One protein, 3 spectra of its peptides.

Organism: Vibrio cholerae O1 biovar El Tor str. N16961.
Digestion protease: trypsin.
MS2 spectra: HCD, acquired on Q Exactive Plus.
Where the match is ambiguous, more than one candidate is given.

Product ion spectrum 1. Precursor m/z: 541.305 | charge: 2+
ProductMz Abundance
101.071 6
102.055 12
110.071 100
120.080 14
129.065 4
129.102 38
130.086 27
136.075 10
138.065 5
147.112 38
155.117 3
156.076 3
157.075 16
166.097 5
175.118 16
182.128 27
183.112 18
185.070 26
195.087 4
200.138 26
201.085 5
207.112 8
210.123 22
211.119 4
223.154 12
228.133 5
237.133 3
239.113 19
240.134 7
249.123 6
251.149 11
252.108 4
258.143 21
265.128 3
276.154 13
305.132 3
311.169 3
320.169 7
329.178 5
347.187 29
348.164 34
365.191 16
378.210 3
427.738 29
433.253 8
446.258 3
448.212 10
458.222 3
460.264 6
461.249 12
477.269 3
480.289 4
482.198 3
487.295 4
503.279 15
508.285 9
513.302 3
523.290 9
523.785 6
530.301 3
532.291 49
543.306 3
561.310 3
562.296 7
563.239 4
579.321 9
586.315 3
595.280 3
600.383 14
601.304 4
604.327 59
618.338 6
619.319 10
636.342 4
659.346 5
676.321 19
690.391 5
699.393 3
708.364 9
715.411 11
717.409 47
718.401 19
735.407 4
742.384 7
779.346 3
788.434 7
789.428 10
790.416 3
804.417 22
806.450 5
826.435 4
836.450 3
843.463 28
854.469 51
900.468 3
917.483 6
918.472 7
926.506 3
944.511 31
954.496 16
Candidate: QVHITGVAEK, probability 99%
Peak assignments: 101.071 is a1; 102.055 is immonium E; 110.071 is immonium H; 129.102 is y1-H2O; 130.086 is y1-NH3; 147.112 is y1; 200.138 is a2; 201.085 is int. AE; 210.123 is b2-H2O; 223.154 is int. HI-CO; 228.133 is b2; 237.133 is int. VH; 251.149 is int. HI; 258.143 is y2-H2O; 276.154 is y2; 329.178 is y3-H2O; 347.187 is y3; 348.164 is b3-NH3; 365.191 is b3; 427.738 is y8²⁺; 446.258 is y4; 460.264 is b4-H2O; 461.249 is b4-NH3; 477.269 is y9²⁺; 503.279 is y5; 532.291 is precursor-H2O²⁺; 561.310 is b5-H2O; 562.296 is b5-NH3; 579.321 is b5; 586.315 is y6-H2O; 604.327 is y6; 618.338 is b6-H2O; 619.319 is b6-NH3; 636.342 is b6; 699.393 is y7-H2O; 717.409 is y7; 735.407 is b7; 788.434 is b8-H2O; 789.428 is b8-NH3; 806.450 is b8; 836.450 is y8-H2O; 854.469 is y8; 917.483 is b9-H2O

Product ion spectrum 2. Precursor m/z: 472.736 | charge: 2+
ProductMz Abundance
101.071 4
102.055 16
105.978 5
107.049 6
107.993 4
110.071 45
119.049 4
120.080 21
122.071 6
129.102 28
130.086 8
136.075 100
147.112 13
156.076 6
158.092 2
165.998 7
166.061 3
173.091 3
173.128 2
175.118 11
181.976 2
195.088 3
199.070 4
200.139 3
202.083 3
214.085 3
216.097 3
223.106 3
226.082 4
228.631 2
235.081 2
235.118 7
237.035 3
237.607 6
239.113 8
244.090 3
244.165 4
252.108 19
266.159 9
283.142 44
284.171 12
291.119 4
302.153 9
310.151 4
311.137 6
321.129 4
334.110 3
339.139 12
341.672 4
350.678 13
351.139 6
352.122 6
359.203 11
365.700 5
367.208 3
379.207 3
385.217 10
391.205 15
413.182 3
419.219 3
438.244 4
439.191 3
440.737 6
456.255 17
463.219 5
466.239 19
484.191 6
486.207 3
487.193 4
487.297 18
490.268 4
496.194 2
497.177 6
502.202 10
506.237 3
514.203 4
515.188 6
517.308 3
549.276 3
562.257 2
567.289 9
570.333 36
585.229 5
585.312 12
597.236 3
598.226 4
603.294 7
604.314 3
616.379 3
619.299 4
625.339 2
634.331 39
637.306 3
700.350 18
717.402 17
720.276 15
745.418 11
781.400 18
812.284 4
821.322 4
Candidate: YFM(+15.99)SRPK, probability 99%
Peak assignments: 120.080 is immonium F; 129.102 is y1-H2O; 130.086 is y1-NH3; 136.075 is immonium Y; 147.112 is y1; 244.165 is y2; 283.142 is a2; 311.137 is b2; 359.203 is y6-CH4SO²⁺; 391.205 is y6²⁺; 440.737 is precursor-CH4SO²⁺; 487.297 is y4; 570.333 is y5-CH4SO; 634.331 is y5; 637.306 is b5-CH4SO; 717.402 is y6-CH4SO; 781.400 is y6

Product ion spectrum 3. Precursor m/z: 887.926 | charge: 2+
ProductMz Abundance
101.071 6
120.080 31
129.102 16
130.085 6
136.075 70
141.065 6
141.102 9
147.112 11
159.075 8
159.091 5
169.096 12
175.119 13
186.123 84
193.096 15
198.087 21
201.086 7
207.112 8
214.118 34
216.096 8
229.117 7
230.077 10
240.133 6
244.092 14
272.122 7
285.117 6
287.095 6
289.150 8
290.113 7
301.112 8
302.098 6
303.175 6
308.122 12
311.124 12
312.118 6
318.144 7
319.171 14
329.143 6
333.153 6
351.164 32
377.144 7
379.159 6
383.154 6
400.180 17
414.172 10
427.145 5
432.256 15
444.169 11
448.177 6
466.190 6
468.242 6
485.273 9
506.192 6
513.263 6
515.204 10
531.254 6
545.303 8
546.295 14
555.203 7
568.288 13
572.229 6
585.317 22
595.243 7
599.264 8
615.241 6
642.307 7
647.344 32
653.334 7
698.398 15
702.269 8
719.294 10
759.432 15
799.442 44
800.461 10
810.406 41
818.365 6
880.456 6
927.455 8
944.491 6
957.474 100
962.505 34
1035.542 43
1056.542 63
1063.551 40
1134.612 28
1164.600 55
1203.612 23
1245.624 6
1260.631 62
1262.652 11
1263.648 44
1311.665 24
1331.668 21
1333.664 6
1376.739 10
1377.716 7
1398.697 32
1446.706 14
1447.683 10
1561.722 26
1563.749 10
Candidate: NVDDAGFVFYTNLGSR, probability 99%
Peak assignments: 120.080 is immonium F; 136.075 is immonium Y; 175.119 is y1; 186.123 is a2; 198.087 is int. TN-H2O; 214.118 is b2; 216.096 is int. TN; 244.092 is int. DAG; 302.098 is int. DDA; 312.118 is b3-NH3; 319.171 is y3; 329.143 is b3; 379.159 is int. YTN; 427.145 is b4-NH3; 432.256 is y4; 444.169 is b4; 515.204 is b5; 546.295 is y5; 555.203 is b6-NH3; 572.229 is b6; 647.344 is y6; 702.269 is b7-NH3; 719.294 is b7; 810.406 is y7; 818.365 is b8; 957.474 is y8; 1056.542 is y9; 1203.612 is y10; 1260.631 is y11; 1331.668 is y12; 1446.706 is y13; 1561.722 is y14

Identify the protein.
Pyridoxine/pyridoxamine 5'-phosphate oxidase (pdxH, Q9KKM4).

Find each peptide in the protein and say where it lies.
NVDDAGFVFYTNLGSR (66-81), QVHITGVAEK (104-113), YFMSRPK (122-128).

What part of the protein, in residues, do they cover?
33 of 211 residues (16%).